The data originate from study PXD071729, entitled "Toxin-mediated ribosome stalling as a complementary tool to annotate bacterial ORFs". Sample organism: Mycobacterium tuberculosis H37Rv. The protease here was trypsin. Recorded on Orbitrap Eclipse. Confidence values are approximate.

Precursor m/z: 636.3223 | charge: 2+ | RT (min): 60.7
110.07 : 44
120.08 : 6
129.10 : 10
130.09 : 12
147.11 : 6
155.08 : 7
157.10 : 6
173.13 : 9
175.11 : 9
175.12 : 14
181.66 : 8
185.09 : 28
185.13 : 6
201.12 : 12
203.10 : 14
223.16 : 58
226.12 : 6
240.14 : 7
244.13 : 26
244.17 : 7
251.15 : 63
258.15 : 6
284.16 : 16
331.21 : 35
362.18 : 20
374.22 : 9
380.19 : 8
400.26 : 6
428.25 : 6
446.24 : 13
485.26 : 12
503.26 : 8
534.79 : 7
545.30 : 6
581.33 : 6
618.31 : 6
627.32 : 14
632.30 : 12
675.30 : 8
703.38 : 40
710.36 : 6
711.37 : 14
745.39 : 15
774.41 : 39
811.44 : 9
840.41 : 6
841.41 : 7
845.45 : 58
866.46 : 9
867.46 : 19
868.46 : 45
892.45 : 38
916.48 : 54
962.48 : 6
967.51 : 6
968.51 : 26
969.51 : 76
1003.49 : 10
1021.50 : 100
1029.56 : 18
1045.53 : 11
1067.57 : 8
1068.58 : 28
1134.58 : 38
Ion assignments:
* 175.12 = y1 +R
* 374.22 = y3 +AQ
* 503.26 = y4 +E
* 632.30 = y5 +E
* 745.39 = y6 +I
* 892.45 = y7 +F
* 1021.50 = y8 +E
* 1134.58 = y9 +L
* 251.15 = b2 +HL
* 380.19 = b3 +E
* 1003.49 = y8-18
* 362.18 = b3-18
* 223.16 = a2
* 627.32 = precursor-18^2
* 110.07 = imm H
* 120.08 = imm F
Best candidate: HLEFIEEAQR
Match probability: 99%
Elemental formula: C56H86N16O18; Error: -0.4 ppm; Bonds covered: 8 of 9; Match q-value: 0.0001; Protein: Threonine--tRNA ligase (thrS, P9WFT5); Position in protein: 258-267